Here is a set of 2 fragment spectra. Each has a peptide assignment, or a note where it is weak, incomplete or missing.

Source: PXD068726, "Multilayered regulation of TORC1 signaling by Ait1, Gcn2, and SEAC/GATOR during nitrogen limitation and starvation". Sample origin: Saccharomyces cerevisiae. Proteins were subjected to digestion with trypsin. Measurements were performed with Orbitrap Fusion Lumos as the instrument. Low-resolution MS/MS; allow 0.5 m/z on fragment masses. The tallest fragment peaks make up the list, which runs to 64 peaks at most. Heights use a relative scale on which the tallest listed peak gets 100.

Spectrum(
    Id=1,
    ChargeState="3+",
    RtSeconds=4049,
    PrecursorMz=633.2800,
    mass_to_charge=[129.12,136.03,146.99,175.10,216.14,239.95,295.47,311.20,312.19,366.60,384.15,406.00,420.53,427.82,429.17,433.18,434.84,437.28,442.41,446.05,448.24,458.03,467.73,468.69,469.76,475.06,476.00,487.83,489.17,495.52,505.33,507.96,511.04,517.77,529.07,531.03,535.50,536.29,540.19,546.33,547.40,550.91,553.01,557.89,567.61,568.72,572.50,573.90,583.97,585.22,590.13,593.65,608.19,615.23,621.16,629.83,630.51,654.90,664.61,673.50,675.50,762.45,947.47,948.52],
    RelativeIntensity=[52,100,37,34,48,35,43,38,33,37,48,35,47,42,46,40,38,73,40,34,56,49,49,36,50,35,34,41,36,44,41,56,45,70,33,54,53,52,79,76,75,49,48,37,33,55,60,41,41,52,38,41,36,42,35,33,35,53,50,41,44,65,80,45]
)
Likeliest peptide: ES[+79.9663]QGASPTLGQSEAYHR
P(correct): 0.55
Next best: ESQGAS[+79.9663]PTLGQSEAYHR, 0.40
The fragments leave the site open.
Annotation (top candidate):
175.10 → y1
546.33 → y4
675.50 → y5
762.45 → y6
947.47 → y8
531.03 → y9^2
629.83 → y11^2
673.50 → y12^2
568.72 → b11^2
136.03 → Imm-Y
948.52 → y8 M+1

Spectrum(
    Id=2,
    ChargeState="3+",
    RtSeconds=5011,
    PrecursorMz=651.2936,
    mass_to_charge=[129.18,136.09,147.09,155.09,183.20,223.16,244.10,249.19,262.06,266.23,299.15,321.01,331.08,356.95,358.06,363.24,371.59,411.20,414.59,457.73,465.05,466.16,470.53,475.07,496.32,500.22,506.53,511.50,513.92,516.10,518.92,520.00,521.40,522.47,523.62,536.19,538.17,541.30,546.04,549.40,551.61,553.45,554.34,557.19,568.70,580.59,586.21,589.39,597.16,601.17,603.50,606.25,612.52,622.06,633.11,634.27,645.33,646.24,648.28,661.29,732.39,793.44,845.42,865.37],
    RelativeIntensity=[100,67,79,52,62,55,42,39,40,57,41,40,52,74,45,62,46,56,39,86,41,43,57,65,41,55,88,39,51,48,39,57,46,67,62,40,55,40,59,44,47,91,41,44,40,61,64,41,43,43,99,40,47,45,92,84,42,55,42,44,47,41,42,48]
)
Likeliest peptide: HQPMM[+15.9949]TATPLS[+79.9663]PAM[+15.9949]QAK
P(correct): 0.55
Next best: HQPM[+15.9949]MTATPLS[+79.9663]PAM[+15.9949]QAK, 0.25; HQPM[+15.9949]MTAT[+79.9663]PLSPAM[+15.9949]QAK, 0.10
The fragments leave the site open.
Annotation (top candidate):
147.09 → y1
661.29 → y6
520.00 → y9^2
266.23 → b2
363.24 → b3
457.73 → b8^2
506.53 → b9^2
646.24 → b11^2 or b12-H3PO4^2